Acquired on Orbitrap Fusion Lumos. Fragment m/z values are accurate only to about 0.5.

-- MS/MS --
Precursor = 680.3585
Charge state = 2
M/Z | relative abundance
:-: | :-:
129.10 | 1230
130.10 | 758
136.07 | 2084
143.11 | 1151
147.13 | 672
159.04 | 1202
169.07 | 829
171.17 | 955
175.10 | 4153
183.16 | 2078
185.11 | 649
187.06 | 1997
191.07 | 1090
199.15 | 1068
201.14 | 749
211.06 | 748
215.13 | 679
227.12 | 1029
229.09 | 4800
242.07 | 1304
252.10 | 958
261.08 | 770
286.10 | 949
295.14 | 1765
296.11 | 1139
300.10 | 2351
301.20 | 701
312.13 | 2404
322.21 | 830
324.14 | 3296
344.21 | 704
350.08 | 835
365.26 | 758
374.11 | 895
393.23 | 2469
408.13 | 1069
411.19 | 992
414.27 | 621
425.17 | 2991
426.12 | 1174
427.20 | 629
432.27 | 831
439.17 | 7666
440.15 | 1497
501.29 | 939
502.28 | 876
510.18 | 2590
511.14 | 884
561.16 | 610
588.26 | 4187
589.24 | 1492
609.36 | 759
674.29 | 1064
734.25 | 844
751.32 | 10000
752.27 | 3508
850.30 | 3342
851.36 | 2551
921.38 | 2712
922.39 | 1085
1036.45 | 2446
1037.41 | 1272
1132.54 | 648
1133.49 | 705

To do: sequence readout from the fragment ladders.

The precursor ion at m/z 680.3585 carries charge 2+, so its neutral mass is 1358.702 Da.

Stepping through the y ions from the C-terminus, beginning from water plus a proton (19.018):
y1 175.10: +156.08 = R
y2 312.13: +137.03 = H
y3 425.17: +113.04 = L/I
y4 588.26: +163.09 = Y
y5 751.32: +163.06 = Y
y6 850.30: +98.98 = V
y7 921.38: +71.08 = A
y8 1036.45: +115.07 = D
Gap from the last y ion to MH+: 323.26 = a gap that could be H + W

b ions in order from the N-terminus, measured from a proton (1.007):
b2 211.06: +210.05 = a gap that could be L/I + P
b3 324.14: +113.08 = L/I
b4 439.17: +115.03 = D
b5 510.18: +71.01 = A
b6 609.36: +99.18 = V

Combined: [210.05 Da]LDAVYYLHR. These steps give only the mass of each gap. Read L as L or I.

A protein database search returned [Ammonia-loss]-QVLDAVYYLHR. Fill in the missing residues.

- [Ammonia-loss]-QV: calculated 210.100, observed 210.05
Total: 1358.698 Da calculated, 1358.702 Da from the precursor.

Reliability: secure
Identified fragments: [(136.07, "immonium Y"), (175.10, "y1"), (183.16, "a2"), (211.06, "b2"), (295.14, "y2-NH3"), (312.13, "y2"), (324.14, "b3"), (408.13, "y3-NH3"), (411.19, "a4"), (425.17, "y3"), (426.12, "y3 isotope"), (439.17, "b4"), (440.15, "b4 isotope"), (510.18, "b5"), (511.14, "b5 isotope"), (588.26, "y4"), (589.24, "y4 isotope"), (609.36, "b6"), (734.25, "y5-NH3"), (751.32, "y5"), (752.27, "y5 isotope"), (850.30, "y6"), (921.38, "y7"), (922.39, "y7 isotope"), (1036.45, "y8"), (1037.41, "y8 isotope"), (1132.54, "y9-NH3")]